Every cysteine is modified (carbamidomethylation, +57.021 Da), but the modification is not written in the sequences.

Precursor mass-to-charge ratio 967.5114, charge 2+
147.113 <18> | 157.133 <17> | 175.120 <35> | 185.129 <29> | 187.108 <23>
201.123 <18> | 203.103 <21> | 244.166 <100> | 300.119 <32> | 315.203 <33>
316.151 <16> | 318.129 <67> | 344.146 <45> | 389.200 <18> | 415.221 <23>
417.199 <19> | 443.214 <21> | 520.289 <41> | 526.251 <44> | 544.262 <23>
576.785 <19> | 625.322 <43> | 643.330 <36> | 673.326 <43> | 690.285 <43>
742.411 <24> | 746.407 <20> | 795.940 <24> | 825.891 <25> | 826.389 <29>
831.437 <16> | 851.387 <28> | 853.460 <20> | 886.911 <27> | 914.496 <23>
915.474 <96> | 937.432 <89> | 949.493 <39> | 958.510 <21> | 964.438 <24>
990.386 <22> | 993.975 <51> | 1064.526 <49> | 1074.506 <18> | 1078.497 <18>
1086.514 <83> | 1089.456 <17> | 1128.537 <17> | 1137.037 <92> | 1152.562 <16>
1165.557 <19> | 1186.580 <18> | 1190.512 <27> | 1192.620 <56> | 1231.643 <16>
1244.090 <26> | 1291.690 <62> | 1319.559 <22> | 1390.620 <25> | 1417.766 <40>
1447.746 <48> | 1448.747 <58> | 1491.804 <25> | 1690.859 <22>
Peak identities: 147.113 = y1 +K, 244.166 = y2 +P, 315.203 = y3 +A, 949.493 = y9, 1064.526 = y10 +D, 1192.620 = y11 +K, 1291.690 = y12 +V, 1491.804 = y14 +TV, 746.407 = y14^2, 795.940 = y15^2 +V, 853.460 = y16^2 +D, 344.146 = b3 +VED, 443.214 = b4 +V, 544.262 = b5 +T, 643.330 = b6 +V, 1690.859 = b16, 526.251 = b5-18, 625.322 = b6-18, 201.123 = a2, 316.151 = a3, 415.221 = a4, 958.510 = precursor-18^2
Peptide call: VEDVTVVKDFGTSLEAPK [almost certain]
Modified residues: none | Molecular formula: C86H140N20O30 | Monoisotopic mass: 1933.0044 Da | Mass error: +2.0 ppm | Explained intensity: 35% | Order not fixed by the main ion series: V1-E2, F10-E15

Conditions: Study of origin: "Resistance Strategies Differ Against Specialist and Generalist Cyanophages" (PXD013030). The sample: organism: Synechococcus; treatment: cyanophage infection. Protease for the digest: trypsin. Fragmentation was carried out by HCD, with Q Exactive as the instrument.